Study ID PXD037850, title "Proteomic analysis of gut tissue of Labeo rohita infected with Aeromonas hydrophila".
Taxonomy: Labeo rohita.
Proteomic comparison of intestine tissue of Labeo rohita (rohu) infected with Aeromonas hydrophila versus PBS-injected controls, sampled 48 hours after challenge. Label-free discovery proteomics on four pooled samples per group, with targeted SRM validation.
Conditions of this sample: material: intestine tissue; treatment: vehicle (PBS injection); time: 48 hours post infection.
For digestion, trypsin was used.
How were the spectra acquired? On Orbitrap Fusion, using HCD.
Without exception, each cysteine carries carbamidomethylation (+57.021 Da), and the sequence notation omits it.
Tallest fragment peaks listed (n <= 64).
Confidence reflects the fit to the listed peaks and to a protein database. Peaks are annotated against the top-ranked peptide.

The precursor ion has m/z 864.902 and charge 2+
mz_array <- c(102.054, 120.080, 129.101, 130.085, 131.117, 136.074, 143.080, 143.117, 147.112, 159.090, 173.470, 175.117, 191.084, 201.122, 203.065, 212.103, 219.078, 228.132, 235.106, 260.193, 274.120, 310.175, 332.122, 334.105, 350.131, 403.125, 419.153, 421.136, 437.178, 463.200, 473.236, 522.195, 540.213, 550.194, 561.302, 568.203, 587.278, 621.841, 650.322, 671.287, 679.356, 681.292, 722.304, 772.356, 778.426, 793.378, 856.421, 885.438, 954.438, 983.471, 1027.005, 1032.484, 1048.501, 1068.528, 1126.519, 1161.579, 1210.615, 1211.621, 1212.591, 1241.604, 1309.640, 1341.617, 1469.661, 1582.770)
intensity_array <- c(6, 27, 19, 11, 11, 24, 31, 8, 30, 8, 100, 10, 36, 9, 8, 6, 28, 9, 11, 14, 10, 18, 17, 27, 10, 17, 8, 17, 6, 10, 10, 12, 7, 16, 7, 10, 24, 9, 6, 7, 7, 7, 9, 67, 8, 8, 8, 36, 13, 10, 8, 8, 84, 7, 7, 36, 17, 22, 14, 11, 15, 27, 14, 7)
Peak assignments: {"147.112": "y1 +K", "310.175": "y2 +Y", "473.236": "y3 +Y", "587.278": "y4 +N", "772.356": "y6 +GQ", "885.438": "y7 +L", "1048.501": "y8 +Y", "1161.579": "y9 +I", "219.078": "b2 +SM", "334.105": "b3 +D", "421.136": "b4 +S", "568.203": "b5 +F", "681.292": "b6 +I", "129.101": "y1-H2O", "130.085": "y1-NH3", "403.125": "b4-H2O", "550.194": "b5-H2O", "191.084": "a2", "203.065": "int. DS", "235.106": "int. SF", "332.122": "int. DSF-H2O", "350.131": "int. DSF", "120.080": "imm(F)", "136.074": "imm(Y)"}
Best hit: SMDSFIYLGQNYYK (high)
Formula: C80H113N17O24S
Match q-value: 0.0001
Residues whose order the peaks leave open: S1-M2, G9-Q10